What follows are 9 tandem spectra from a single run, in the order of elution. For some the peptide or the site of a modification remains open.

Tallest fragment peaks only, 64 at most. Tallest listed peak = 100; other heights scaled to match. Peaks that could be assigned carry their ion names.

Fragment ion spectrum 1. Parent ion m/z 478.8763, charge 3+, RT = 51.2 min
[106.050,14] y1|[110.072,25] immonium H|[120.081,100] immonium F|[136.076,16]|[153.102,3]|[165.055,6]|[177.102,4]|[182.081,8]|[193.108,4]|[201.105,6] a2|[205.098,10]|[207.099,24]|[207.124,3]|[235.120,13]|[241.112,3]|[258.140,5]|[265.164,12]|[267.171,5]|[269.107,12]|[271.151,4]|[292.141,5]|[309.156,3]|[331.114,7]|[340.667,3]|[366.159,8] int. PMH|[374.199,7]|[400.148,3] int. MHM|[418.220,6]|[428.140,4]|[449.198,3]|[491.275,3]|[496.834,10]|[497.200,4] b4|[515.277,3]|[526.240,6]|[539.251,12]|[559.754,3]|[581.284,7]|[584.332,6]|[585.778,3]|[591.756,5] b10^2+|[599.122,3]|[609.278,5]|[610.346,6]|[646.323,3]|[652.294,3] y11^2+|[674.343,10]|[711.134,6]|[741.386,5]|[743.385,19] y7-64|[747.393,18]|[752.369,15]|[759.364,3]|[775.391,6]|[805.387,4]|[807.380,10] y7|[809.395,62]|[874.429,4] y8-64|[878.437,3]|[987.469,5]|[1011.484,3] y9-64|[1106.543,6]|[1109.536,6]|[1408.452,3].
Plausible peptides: {"MPMHMPRM(ox)PGFS": "70%", "MPMHM(ox)PRMPGFS": "20%"}
The site of the modification is ambiguous.

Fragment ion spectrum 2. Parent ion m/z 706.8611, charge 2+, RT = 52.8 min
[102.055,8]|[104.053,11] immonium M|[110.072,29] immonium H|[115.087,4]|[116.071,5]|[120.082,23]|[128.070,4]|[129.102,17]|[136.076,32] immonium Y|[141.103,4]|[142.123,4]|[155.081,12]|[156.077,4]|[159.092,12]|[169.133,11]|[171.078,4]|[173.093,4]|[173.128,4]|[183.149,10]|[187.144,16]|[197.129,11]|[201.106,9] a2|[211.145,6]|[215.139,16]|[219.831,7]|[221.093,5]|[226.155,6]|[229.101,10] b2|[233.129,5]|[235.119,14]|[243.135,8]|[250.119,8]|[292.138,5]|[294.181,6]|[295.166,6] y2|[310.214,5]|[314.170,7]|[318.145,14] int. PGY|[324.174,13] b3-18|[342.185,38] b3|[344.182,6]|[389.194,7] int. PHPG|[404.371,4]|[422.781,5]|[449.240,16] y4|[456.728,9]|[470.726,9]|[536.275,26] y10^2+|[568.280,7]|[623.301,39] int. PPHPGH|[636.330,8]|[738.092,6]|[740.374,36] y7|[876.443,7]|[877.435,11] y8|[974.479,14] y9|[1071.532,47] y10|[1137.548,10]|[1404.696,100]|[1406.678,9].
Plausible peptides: {"MPLPPHPGHPGYI": "99%"}
Modified residues: none | Residues whose order the peaks leave open: M1-P2, P7-H9, P10-G11, Y12-I13

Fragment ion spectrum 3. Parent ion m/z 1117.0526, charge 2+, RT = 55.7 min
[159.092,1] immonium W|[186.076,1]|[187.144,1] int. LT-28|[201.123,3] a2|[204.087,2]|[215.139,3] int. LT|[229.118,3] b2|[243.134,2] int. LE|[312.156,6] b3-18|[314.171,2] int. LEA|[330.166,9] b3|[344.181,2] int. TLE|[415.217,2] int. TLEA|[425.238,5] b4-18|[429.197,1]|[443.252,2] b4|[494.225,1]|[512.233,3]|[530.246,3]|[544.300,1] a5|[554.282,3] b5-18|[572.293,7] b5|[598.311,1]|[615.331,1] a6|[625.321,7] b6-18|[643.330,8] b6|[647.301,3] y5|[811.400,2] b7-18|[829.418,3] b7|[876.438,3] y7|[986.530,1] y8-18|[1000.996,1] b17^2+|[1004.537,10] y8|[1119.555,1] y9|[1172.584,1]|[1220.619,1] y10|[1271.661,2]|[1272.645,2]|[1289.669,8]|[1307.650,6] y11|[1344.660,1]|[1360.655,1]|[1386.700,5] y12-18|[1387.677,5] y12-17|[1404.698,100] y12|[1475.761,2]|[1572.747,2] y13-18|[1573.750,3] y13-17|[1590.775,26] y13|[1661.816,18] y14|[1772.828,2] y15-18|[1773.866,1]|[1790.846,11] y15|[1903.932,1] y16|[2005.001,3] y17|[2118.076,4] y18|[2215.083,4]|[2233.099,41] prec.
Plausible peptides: {"DLTLEAWPSTDKTKREEVD": "99%"}
Modified residues: none | Residues whose order the peaks leave open: T13-K14, R15-E17, V18-D19

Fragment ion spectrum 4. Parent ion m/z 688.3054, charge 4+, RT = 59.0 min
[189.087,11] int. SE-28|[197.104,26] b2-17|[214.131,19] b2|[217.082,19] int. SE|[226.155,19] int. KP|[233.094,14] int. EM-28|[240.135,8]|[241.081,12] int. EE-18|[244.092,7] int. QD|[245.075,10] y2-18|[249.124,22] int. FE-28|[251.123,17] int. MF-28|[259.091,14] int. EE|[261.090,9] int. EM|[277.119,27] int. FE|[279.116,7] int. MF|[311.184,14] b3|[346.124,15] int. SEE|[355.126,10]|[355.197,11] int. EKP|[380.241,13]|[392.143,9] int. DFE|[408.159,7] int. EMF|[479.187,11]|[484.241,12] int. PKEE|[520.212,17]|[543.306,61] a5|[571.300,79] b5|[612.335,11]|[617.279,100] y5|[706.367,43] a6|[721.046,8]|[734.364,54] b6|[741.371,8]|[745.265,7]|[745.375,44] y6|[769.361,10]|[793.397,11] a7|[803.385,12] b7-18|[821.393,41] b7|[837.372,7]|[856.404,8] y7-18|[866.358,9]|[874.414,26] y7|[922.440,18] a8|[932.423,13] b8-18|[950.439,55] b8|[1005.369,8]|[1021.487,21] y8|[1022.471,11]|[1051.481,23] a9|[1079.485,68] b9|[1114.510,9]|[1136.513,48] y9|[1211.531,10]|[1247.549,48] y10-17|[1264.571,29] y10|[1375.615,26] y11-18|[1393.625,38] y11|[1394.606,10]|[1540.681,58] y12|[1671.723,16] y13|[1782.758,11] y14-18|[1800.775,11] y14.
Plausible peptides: {"GRPPYYSEEMFEQDFEKPKEED": "99%"}
Modified residues: none | Residues whose order the peaks leave open: G1-R2, P4-Y5, P18-D22

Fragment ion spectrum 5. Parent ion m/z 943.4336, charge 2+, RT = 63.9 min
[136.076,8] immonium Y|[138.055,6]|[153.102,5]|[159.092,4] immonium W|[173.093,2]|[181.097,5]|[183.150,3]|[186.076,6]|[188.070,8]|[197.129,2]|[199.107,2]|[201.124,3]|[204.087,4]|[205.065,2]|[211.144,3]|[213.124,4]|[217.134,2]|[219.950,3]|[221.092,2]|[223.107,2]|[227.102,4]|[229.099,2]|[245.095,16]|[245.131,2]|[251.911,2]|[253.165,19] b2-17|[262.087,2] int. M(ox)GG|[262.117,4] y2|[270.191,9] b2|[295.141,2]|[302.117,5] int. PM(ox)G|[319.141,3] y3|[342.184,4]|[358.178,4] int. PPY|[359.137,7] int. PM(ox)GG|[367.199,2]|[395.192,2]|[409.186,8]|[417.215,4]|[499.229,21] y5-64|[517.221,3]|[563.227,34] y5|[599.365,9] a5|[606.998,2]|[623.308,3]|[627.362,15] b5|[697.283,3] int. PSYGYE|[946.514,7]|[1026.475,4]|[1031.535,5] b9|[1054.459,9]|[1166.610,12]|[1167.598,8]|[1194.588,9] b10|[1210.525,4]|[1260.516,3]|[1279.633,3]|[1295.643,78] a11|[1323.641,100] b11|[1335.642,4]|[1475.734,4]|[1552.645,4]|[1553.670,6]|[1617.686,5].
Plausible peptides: {"IRPPYPSYGYEPM(ox)GGW": "90%"}
Modified residues: oxidation on M13 | Residues whose order the peaks leave open: I1-R2, P3-Y5, P6-G9, P12-M13, G15-W16

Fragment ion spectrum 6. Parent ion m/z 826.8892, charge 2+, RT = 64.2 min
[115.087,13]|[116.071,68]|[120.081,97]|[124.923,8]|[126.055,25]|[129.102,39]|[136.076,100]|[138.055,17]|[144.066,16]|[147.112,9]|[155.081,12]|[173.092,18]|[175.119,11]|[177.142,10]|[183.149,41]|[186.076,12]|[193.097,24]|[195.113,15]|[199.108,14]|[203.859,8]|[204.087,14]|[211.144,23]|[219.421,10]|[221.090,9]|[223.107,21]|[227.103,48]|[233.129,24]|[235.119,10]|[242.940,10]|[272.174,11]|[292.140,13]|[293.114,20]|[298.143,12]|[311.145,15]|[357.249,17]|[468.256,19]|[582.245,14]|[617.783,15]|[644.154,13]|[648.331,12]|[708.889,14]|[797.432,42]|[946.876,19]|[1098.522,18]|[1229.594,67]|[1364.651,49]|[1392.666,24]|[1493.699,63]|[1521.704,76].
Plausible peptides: not identified

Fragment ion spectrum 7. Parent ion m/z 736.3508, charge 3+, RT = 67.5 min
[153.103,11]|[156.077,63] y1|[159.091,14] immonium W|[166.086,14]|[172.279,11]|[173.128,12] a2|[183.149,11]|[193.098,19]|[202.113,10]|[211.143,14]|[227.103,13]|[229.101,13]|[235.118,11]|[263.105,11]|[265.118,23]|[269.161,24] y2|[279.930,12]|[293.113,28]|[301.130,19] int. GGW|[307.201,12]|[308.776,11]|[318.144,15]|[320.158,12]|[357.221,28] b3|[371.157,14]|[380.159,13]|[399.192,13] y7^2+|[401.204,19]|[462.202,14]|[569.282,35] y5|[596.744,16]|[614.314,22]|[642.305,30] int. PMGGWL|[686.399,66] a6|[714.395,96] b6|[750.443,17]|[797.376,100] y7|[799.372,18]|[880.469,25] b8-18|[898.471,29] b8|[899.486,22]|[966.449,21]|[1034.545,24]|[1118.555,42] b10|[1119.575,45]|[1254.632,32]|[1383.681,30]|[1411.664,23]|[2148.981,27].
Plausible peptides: {"SIRPPYPSYGYEPMGGWLH": "90%"}
Modified residues: none | Residues whose order the peaks leave open: S1-R3, P4-Y6, P7-S8, Y9-G10, Y11-E12, P13-M14, G15-W17

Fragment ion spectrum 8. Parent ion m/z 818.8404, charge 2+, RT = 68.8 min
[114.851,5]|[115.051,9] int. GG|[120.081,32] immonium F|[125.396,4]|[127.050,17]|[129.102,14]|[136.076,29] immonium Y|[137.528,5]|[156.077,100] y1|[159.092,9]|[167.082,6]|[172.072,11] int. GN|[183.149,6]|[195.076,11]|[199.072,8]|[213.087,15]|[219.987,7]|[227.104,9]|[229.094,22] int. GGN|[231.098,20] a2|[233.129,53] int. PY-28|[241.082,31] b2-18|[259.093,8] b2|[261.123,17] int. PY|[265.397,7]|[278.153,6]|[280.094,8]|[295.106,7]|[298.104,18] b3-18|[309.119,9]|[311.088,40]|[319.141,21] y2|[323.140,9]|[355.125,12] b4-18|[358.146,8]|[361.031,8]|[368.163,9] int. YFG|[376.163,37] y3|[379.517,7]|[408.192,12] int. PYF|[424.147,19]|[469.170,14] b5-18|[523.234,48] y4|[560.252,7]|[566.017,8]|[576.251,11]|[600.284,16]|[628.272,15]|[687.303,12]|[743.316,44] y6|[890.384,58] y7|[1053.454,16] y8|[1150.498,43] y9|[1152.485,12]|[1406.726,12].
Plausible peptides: {"EEGGNPYFGYFGYH": "99%"}
Modified residues: none | Residues whose order the peaks leave open: G3-N5, G9-Y10

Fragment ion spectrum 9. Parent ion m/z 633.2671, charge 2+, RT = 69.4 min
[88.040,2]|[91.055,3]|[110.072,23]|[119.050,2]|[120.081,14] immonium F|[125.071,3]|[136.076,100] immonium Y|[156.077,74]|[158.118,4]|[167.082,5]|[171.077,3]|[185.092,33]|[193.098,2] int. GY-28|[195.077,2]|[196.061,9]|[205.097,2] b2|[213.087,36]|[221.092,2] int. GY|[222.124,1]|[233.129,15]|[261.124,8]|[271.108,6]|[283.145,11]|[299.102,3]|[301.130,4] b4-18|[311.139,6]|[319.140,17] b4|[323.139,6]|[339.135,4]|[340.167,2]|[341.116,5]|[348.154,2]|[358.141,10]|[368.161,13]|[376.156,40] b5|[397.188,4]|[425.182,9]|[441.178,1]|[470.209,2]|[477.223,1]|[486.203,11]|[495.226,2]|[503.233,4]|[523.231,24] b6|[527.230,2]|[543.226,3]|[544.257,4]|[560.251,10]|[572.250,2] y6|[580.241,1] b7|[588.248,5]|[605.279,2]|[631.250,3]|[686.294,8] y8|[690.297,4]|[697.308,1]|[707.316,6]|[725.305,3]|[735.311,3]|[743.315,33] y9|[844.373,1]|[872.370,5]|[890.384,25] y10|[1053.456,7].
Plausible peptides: {"FGGGGFGGGGYGGGY-(amid)": "90%"}
Modified residues: amidation on the C-terminus | Residues whose order the peaks leave open: F1-G2, G10-Y15

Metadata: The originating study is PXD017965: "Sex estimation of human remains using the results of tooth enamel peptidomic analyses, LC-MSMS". Organism: Homo sapiens. Enamel etched with 1.5 M HCl (three 4-min or one 10-min incubation), dried, desalted on SDB-XC StageTips; nanoLC on 50 cm C18 column, Q Exactive Plus, data-dependent HCD MS/MS. Conditions of this sample: material: tooth enamel (archaeological remains). These are peptides measured without any protease digest.